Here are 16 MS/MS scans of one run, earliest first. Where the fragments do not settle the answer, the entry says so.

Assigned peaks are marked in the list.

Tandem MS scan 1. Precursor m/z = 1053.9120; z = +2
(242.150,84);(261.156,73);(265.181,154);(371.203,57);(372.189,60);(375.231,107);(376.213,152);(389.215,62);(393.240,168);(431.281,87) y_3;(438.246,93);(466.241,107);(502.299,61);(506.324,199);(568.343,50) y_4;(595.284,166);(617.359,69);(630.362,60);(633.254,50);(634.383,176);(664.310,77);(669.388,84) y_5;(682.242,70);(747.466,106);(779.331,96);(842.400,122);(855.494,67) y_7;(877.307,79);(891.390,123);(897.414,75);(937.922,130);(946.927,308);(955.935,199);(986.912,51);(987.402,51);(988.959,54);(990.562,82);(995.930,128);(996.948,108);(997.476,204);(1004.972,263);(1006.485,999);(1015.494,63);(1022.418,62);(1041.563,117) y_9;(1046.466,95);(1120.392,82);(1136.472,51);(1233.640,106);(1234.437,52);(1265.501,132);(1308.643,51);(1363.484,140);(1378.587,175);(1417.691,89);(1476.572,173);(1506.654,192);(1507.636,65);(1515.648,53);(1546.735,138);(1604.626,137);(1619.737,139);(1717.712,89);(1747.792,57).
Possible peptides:
  EEQT(ph)DTS(ph)DGESVTHHIR(+6) [40%]
  EEQT(ph)DT(ph)SDGESVTHHIR(+6) [20%]
  EEQTDT(ph)S(ph)DGESVTHHIR(+6) [15%]
Too few site-determining ions to place the modification firmly.

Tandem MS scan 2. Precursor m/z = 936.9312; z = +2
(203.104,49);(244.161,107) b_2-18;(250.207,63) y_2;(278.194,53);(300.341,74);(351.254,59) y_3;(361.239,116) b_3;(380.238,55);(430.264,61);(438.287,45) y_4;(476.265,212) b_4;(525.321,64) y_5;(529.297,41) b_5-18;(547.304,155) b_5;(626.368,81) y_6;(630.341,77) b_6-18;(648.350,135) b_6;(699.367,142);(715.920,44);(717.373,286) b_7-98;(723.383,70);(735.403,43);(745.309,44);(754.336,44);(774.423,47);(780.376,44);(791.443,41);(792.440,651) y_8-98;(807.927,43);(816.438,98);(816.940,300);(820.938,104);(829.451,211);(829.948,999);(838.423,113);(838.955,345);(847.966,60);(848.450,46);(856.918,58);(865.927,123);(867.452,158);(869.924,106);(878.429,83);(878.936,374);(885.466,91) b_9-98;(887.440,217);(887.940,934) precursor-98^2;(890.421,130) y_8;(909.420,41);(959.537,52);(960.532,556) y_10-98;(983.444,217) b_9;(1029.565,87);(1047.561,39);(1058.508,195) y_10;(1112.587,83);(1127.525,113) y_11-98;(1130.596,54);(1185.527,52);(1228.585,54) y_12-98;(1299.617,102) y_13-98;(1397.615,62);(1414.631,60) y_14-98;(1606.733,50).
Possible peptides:
  K(+4)EVDATS(ph)PAPS(ph)TSSTVK(+4) [95%]
Chemical formula: C71H115[2H]8N19O35P2

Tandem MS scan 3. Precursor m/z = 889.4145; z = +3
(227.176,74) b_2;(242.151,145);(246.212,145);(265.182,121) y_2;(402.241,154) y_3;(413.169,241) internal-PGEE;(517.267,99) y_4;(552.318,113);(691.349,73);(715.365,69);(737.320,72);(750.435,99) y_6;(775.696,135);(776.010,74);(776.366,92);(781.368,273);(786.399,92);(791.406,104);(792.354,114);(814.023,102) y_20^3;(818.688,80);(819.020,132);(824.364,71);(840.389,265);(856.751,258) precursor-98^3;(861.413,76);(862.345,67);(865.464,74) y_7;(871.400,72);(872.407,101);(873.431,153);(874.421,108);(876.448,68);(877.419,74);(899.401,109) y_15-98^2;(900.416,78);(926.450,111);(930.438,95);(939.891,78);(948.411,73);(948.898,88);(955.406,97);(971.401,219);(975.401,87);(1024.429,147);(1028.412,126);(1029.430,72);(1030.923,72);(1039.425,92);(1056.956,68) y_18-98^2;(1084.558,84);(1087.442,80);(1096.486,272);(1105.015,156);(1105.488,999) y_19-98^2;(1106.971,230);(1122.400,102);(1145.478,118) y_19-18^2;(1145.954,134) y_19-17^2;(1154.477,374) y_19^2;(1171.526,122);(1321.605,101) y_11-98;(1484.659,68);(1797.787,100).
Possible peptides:
  LLK(+4)PGEEPSEYT(ph)DEEDTK(+4)DHNK(+4) [80%]
  LLK(+4)PGEEPS(ph)EYTDEEDTK(+4)DHNK(+4) [20%]
Too few site-determining ions to place the modification firmly.

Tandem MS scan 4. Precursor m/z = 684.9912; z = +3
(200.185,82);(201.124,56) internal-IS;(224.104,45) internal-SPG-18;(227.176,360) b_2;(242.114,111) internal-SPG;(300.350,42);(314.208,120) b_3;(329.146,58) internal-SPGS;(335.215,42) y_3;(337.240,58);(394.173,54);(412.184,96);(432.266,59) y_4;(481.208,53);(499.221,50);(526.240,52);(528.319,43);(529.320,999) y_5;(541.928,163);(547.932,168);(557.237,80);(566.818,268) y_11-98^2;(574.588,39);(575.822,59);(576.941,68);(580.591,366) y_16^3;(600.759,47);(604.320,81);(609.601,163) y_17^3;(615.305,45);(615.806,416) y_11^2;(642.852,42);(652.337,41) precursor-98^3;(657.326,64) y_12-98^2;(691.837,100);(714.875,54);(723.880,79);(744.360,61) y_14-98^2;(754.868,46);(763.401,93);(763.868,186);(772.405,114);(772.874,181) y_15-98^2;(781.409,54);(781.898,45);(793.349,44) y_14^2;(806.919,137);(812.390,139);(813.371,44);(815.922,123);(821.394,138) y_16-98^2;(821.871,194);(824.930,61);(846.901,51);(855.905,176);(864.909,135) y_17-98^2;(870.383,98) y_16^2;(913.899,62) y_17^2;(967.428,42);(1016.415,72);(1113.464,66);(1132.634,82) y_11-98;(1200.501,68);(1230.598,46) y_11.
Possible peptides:
  IISPGSST(ph)PSSTR(+6)S(ph)PPPGR(+6) [65%]
  IISPGSST(ph)PSS(ph)TR(+6)SPPPGR(+6) [10%]
  IISPGSST(ph)PS(ph)STR(+6)SPPPGR(+6) [10%]
  IISPGSST(ph)PSST(ph)R(+6)SPPPGR(+6) [5%]
Too few site-determining ions to place the modification firmly.

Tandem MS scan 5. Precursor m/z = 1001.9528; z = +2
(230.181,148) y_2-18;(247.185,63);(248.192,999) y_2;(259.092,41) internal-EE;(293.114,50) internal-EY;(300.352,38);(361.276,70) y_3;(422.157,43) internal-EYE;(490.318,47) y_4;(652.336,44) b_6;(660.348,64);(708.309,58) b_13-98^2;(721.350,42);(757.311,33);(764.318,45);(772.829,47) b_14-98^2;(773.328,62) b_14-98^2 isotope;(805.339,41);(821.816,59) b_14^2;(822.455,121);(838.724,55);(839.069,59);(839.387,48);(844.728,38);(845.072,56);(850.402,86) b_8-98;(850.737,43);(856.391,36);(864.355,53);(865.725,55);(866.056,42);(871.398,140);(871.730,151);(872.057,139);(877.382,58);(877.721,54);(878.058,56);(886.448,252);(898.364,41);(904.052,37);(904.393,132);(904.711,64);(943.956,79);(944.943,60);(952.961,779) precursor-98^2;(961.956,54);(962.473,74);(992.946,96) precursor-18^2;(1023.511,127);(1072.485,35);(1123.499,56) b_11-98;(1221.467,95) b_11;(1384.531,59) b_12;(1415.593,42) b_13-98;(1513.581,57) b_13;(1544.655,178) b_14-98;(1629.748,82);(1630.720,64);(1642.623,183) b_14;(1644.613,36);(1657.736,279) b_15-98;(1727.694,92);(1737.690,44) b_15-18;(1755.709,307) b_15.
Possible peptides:
  TASETR(+6)S(ph)EGSEYEEIPK(+4) [80%]
  TASETR(+6)SEGS(ph)EYEEIPK(+4) [10%]
Too few site-determining ions to place the modification firmly.

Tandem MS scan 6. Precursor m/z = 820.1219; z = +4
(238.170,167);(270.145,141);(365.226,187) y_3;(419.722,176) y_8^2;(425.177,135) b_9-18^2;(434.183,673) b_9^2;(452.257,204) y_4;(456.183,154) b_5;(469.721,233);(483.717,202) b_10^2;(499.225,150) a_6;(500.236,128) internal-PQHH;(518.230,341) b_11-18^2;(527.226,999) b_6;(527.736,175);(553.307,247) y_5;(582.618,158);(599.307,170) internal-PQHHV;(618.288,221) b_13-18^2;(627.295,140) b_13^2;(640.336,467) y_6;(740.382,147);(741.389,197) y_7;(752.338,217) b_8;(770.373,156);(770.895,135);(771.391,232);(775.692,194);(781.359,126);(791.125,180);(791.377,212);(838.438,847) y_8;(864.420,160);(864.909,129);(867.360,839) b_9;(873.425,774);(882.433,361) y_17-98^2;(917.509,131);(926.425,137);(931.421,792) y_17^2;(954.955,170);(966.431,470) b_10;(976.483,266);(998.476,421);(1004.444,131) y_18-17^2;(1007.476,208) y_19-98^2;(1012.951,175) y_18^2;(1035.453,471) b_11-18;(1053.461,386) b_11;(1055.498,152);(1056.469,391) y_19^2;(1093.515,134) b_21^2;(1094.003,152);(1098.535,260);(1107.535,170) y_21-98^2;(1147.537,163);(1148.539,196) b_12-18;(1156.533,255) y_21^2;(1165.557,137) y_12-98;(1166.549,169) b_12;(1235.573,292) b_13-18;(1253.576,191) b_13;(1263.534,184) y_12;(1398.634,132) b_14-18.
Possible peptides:
  SGSSHAPQDVSLSYPQHHVGNSS(ph)PTSTSPSR(+6) [85%]
  SGSSHAPQDVSLSYPQHHVGNS(ph)SPTSTSPSR(+6) [10%]
Too few site-determining ions to place the modification firmly.
Chemical formula: C126[13C]6H204N43O53P

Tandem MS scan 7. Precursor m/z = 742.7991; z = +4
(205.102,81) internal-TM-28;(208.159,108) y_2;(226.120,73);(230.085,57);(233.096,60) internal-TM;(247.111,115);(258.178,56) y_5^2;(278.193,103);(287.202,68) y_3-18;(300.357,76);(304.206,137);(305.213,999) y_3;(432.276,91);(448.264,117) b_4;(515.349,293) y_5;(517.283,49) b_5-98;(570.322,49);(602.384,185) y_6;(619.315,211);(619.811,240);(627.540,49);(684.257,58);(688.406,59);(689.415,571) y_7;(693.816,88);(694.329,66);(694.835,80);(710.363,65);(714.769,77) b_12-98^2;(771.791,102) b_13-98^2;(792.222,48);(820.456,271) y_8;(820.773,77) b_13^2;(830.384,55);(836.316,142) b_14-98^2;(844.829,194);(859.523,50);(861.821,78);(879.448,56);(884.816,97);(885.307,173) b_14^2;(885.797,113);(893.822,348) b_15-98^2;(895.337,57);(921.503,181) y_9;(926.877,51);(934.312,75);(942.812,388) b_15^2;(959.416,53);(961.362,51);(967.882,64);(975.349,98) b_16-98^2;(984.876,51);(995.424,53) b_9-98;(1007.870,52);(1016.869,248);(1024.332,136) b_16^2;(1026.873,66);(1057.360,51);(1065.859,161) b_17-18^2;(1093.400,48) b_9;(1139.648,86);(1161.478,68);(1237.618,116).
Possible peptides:
  GR(+6)LDS(ph)SEM(ox)DHS(ph)ENEDYTMSSPLPGK(+4) [60%]
  GR(+6)LDSS(ph)EM(ox)DHS(ph)ENEDYTMSSPLPGK(+4) [35%]
Too few site-determining ions to place the modification firmly.

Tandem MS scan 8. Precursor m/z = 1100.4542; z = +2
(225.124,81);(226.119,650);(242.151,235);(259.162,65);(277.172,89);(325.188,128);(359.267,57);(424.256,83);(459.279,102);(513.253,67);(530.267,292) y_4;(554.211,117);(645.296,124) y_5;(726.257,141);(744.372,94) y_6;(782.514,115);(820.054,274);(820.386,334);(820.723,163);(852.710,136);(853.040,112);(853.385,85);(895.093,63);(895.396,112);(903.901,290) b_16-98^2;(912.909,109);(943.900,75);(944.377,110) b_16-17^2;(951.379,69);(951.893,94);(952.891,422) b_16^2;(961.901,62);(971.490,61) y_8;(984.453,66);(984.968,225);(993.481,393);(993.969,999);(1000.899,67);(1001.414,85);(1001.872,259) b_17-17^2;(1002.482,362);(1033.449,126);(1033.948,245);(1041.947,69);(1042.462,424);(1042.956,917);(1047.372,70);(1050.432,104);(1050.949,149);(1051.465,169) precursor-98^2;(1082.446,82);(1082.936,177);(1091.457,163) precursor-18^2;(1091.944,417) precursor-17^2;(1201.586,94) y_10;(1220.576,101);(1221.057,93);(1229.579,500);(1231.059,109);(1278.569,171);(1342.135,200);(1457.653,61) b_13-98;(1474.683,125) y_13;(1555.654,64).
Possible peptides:
  QTR(+6)S(ph)S(ph)GSETEQVVDFSDR(+6) [35%]
  QT(ph)R(+6)SS(ph)GSETEQVVDFSDR(+6) [20%]
  QT(ph)R(+6)S(ph)SGSETEQVVDFSDR(+6) [10%]
Too few site-determining ions to place the modification firmly.

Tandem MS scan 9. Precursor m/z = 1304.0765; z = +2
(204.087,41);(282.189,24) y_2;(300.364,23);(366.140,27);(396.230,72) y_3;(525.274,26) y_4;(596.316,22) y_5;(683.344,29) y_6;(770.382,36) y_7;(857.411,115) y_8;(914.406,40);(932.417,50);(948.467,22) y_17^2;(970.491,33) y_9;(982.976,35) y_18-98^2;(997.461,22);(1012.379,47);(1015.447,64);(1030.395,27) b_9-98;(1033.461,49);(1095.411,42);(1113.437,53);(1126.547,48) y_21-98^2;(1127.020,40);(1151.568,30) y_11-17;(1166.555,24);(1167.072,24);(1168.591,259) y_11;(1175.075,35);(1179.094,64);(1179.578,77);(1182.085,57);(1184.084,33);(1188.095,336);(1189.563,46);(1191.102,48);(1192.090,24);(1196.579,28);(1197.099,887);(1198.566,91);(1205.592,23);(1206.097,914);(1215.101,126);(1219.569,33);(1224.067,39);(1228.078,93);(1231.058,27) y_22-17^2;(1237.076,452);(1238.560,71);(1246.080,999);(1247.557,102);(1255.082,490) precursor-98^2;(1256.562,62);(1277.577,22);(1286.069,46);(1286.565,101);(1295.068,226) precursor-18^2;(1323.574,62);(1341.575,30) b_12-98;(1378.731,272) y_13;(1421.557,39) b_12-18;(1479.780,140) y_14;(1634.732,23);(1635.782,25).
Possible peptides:
  EQGTES(ph)R(+6)SS(ph)TPLPTISSSAENTR(+6) [55%]
  EQGTES(ph)R(+6)S(ph)STPLPTISSSAENTR(+6) [15%]
  EQGT(ph)ESR(+6)SS(ph)TPLPTISSSAENTR(+6) [10%]
  EQGTESR(+6)S(ph)S(ph)TPLPTISSSAENTR(+6) [10%]
Too few site-determining ions to place the modification firmly.

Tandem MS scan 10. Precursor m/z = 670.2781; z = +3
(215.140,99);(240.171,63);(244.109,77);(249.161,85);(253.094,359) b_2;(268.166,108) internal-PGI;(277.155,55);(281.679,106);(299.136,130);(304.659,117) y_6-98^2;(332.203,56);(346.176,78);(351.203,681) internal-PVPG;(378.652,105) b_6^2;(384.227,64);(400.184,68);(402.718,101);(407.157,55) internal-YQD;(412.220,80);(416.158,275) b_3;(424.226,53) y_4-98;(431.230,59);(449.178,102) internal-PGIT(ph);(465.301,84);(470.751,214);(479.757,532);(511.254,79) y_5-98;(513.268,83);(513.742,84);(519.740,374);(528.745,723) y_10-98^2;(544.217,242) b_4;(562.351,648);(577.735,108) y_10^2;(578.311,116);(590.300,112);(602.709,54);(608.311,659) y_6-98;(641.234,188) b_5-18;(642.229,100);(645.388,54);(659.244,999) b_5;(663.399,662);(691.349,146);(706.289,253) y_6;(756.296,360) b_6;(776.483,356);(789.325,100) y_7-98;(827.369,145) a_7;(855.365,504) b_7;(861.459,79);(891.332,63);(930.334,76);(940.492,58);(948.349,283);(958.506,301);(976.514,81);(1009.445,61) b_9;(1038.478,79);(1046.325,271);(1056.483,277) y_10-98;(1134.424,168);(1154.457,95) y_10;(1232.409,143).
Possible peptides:
  DHYQDPVPGIT(ph)PSS(ph)SSR(+6) [30%]
  DHYQDPVPGIT(ph)PSSS(ph)SR(+6) [30%]
  DHYQDPVPGIT(ph)PSSSS(ph)R(+6) [20%]
  DHYQDPVPGIT(ph)PS(ph)SSSR(+6) [20%]
Too few site-determining ions to place the modification firmly.

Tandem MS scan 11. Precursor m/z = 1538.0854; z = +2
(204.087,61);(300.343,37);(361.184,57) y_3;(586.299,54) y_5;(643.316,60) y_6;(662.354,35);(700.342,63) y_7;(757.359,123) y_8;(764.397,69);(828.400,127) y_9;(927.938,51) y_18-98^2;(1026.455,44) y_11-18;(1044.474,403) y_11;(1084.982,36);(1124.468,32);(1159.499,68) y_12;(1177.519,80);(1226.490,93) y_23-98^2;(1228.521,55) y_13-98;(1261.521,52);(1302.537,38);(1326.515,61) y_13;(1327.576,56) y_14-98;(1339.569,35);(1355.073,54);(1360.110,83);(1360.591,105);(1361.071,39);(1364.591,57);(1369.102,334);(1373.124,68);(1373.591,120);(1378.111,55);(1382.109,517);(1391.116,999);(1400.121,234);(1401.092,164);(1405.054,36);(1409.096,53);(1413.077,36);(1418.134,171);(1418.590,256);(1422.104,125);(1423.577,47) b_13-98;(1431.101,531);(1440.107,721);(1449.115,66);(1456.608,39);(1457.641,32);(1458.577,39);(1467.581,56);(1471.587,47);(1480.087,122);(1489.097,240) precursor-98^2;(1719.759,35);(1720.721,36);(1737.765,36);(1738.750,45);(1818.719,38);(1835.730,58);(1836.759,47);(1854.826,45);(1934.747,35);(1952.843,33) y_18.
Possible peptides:
  LGS(ph)TSGEES(ph)DLEREVS(ph)DSEAGGGPQGER [25%]
  LGSTS(ph)GEES(ph)DLEREVS(ph)DSEAGGGPQGER [20%]
  LGS(ph)TS(ph)GEESDLEREVS(ph)DSEAGGGPQGER [15%]
  LGST(ph)SGEES(ph)DLEREVS(ph)DSEAGGGPQGER [10%]
Too few site-determining ions to place the modification firmly.

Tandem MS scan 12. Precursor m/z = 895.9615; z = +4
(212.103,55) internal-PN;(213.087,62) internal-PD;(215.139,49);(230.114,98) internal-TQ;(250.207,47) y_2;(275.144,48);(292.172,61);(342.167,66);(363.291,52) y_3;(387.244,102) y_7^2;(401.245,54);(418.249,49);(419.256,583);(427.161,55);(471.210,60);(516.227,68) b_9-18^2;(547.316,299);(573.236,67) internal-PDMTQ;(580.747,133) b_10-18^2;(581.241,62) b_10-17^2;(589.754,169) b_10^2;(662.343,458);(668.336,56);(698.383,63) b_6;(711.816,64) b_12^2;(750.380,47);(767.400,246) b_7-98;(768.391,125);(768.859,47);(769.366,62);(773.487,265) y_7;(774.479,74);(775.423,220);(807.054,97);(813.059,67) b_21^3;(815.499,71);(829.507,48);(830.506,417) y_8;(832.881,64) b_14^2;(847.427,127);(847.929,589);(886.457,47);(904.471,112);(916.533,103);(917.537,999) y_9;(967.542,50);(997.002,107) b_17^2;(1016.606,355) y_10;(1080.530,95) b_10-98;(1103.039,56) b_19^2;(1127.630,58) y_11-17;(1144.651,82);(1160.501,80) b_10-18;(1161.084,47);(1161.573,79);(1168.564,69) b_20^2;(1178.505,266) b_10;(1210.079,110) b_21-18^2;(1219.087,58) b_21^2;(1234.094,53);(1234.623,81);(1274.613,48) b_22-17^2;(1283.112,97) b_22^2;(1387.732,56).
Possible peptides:
  VPVHQHS(ph)PSEPFLEK(+4)PVPDMTQVSGPNAQLVK(+4) [85%]
Chemical formula: C156H239[2H]8N42O50PS

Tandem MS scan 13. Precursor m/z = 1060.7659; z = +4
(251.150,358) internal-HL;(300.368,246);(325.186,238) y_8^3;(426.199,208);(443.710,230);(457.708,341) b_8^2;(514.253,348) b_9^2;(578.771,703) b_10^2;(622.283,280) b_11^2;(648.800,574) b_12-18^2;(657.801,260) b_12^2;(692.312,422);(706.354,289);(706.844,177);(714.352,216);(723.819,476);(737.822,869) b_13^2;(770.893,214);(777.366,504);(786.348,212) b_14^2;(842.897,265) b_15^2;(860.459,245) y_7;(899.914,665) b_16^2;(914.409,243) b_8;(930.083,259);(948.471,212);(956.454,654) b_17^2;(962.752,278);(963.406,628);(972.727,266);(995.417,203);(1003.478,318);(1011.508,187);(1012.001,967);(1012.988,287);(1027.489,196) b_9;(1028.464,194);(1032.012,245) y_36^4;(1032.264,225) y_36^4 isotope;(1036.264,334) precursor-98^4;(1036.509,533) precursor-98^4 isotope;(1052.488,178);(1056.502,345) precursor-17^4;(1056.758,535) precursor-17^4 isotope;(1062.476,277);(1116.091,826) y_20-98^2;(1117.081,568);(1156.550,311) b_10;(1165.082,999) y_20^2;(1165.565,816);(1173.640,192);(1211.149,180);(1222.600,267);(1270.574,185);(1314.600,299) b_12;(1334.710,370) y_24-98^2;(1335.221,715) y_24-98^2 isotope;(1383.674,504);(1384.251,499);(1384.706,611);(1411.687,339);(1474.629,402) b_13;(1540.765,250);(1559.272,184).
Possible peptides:
  DR(+6)EGPTDHLESAC(cam)PLNLPLQNNHTAADMYLSPVR(+6)S(ph)PK(+4) [40%]
  DR(+6)EGPTDHLESAC(cam)PLNLPLQNNHTAADMYLS(ph)PVR(+6)SPK(+4) [40%]
Too few site-determining ions to place the modification firmly.

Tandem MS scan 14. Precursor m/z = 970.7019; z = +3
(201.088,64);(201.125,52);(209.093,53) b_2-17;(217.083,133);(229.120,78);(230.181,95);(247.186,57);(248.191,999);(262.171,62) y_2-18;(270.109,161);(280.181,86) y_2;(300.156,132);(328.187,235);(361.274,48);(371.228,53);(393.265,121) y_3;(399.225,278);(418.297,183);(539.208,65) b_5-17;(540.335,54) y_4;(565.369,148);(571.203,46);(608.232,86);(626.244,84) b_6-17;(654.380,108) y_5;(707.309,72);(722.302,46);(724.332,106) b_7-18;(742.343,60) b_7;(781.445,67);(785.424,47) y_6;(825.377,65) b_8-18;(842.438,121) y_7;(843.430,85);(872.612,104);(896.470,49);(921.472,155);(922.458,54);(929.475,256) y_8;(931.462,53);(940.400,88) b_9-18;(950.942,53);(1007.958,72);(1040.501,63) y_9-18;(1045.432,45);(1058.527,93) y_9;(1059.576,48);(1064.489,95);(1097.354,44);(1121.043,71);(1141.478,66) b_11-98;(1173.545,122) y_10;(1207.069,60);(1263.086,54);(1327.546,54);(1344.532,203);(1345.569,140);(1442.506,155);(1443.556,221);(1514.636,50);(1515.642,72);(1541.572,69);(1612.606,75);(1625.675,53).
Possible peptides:
  QPSENSVTDS(ph)NS(ph)DSEDESGMNFLEK(+4) [20%]
  QPSENSVT(ph)DSNS(ph)DSEDESGMNFLEK(+4) [20%]
  QPSENSVTDSNS(ph)DS(ph)EDESGMNFLEK(+4) [15%]
  QPSENSVTDS(ph)NSDS(ph)EDESGMNFLEK(+4) [15%]
Too few site-determining ions to place the modification firmly.

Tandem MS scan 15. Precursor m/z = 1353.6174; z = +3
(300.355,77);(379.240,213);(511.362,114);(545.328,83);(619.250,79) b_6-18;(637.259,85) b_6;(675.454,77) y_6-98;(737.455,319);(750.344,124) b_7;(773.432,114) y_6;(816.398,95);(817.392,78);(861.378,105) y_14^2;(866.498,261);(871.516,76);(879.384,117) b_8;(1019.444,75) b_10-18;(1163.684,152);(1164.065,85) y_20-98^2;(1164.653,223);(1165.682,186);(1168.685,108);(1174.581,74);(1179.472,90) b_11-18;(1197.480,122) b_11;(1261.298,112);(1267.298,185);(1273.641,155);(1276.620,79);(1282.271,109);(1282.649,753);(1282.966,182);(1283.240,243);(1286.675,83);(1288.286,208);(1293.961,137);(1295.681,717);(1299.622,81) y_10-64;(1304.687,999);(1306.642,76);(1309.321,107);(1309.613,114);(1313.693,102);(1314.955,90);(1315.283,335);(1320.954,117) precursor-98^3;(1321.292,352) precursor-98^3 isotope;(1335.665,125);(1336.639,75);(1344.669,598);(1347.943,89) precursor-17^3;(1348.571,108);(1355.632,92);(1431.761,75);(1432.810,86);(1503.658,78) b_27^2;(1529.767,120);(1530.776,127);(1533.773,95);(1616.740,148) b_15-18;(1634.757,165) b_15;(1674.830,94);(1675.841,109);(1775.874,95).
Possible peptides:
  EGPTDHLESAC(cam)PLNLPLQNNHTAADM(ox)YLS(ph)PVR(+6)S(ph)PK(+4) [25%]
  EGPTDHLESAC(cam)PLNLPLQNNHT(ph)AADM(ox)YLSPVR(+6)S(ph)PK(+4) [15%]
  EGPTDHLESAC(cam)PLNLPLQNNHTAADM(ox)Y(ph)LSPVR(+6)S(ph)PK(+4) [15%]
Too few site-determining ions to place the modification firmly.

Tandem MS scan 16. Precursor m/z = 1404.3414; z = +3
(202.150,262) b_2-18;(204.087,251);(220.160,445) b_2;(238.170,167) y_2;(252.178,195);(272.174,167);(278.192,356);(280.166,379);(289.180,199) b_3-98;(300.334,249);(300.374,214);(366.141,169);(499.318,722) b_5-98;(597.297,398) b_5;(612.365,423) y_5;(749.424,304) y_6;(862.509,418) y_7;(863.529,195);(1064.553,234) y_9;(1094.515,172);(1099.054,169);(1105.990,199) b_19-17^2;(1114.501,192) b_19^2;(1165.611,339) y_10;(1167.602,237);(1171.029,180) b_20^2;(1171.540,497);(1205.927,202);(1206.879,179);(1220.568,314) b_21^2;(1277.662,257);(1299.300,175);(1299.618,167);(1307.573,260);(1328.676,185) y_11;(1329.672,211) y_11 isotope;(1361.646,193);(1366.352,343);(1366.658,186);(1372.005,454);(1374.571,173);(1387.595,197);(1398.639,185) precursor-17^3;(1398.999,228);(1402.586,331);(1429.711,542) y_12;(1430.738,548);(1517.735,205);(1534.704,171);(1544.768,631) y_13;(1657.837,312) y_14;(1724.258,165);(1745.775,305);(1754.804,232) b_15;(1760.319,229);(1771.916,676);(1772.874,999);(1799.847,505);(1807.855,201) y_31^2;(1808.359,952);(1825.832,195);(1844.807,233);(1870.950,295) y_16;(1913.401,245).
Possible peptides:
  SK(+4)S(ph)PLPPEEEAK(+4)DEEEDQTLVNLDTYTSDLHFQVSK(+4) [80%]
  S(ph)K(+4)SPLPPEEEAK(+4)DEEEDQTLVNLDTYTSDLHFQVSK(+4) [10%]
Too few site-determining ions to place the modification firmly.

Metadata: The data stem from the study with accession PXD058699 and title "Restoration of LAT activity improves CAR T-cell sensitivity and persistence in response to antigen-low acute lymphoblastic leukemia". The biological material was derived from Homo sapiens. The sample: strain: Jurkat (CD22BBz CAR clone) co-incubated with NALM6; material: cells; time: 15 min co-incubation; extract: phosphopeptides (TiO2 and Fe-NTA enrichment); fraction: high pH fraction 6. Protein cleavage by trypsin. Fragmentation: HCD; instrument: Q Exactive HF-X.